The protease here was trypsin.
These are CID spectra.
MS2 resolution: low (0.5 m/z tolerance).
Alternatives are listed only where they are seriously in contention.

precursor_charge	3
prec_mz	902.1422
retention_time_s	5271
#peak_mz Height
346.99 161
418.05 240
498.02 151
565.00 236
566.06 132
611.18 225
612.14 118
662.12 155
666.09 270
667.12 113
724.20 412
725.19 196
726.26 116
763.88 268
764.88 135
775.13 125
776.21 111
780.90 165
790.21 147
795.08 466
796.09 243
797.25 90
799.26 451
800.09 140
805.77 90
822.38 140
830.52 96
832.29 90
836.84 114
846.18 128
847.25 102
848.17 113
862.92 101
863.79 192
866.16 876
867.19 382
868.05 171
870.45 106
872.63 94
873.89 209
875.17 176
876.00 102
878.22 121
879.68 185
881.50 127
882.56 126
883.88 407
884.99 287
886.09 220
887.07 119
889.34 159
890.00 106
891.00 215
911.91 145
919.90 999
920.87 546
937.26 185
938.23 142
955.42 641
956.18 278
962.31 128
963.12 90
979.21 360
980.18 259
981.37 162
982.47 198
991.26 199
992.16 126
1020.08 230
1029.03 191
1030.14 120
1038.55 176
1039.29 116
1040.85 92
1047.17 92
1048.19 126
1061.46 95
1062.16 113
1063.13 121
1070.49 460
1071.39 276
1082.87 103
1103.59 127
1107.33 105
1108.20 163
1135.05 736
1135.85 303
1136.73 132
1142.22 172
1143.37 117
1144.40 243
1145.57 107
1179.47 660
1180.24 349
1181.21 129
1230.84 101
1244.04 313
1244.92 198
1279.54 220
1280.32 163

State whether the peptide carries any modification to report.
No modifications to list.

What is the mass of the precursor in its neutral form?
The m/z less the proton mass (1.00728), all multiplied by 3, is 2703.405 Da.

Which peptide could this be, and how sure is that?
LDGLVIIGGVTSNTDAAQLAETFAEAK 0.99

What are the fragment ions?
346.99 [y3], 418.05 [y4], 498.02 [b5], 565.00 [y5], 611.18 [b6], 612.14 [b6 isotope], 666.09 [y6], 667.12 [y6 isotope], 724.20 [b7], 725.19 [b7 isotope], 763.88 [b16^2+], 790.21 [y15^2+ or b17-H2O^2+], 795.08 [y7], 796.09 [y7 isotope], 799.26 [b17^2+], 848.17 [y8-H2O], 866.16 [y8], 867.19 [y8 isotope], 919.90 [b19^2+], 937.26 [b10], 938.23 [b10 isotope], 955.42 [b20^2+], 962.31 [y19^2+ or y9-NH3], 979.21 [y9], 980.18 [y9 isotope], 1020.08 [b21^2+], 1070.49 [b22^2+], 1107.33 [y10], 1135.05 [b23-H2O^2+], 1179.47 [b24^2+], 1244.04 [b25^2+], 1279.54 [b26^2+]

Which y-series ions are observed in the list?
y3, y4, y5, y6, y7, y8, y9 and y10.

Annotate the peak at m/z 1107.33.
At m/z 1107.33 the ion is y10, which denotes the last 10 residues (QLAETFAEAK), charge 1+.